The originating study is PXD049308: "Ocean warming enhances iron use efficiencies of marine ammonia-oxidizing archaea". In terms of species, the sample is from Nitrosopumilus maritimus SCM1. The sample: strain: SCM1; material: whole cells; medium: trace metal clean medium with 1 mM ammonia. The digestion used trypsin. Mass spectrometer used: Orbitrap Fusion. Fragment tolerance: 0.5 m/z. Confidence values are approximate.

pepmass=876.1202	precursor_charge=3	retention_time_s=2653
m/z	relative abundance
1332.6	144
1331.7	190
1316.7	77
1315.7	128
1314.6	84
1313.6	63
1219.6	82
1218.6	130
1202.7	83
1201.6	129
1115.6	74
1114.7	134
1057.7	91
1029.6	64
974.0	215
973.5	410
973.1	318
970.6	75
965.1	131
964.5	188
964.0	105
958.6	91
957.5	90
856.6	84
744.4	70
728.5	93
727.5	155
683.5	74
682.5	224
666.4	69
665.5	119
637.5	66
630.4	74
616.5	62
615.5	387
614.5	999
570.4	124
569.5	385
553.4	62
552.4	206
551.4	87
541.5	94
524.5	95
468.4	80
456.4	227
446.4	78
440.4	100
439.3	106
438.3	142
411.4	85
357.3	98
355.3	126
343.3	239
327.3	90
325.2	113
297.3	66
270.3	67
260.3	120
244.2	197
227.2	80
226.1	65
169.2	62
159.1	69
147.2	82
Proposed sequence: ENVLLIPATSSGENSGSNEIPAWIK
P(correct): 0.99
Elemental formula: C115H184N30O40
Precursor error: +3.9 ppm
Measured neutral mass: 2625.339 Da
Peak labels: 147.2 (y1), 260.3 (y2), 446.4 (y3), 614.5 (y5), 727.5 (y6), 856.6 (y7), 970.6 (y8), 1057.7 (y9), 1114.7 (y10), 1201.6 (y11), 1315.7 (y12), 973.1 (y19^2), 1029.6 (y20^2), 244.2 (b2), 343.3 (b3), 456.4 (b4), 569.5 (b5), 682.5 (b6), 964.0 (y19-H2O^2), 226.1 (b2-H2O), 227.2 (b2-NH3), 325.2 (b3-H2O), 438.3 (b4-H2O), 551.4 (b5-H2O), 552.4 (b5-NH3), 665.5 (b6-NH3), 541.5 (a5), 159.1 (immonium W), 553.4 (b5-NH3+i), 570.4 (b5+i), 615.5 (y5+i), 683.5 (b6+i), 728.5 (y6+i), 1115.6 (y10+i), 1202.7 (y11+i), 1316.7 (y12+i)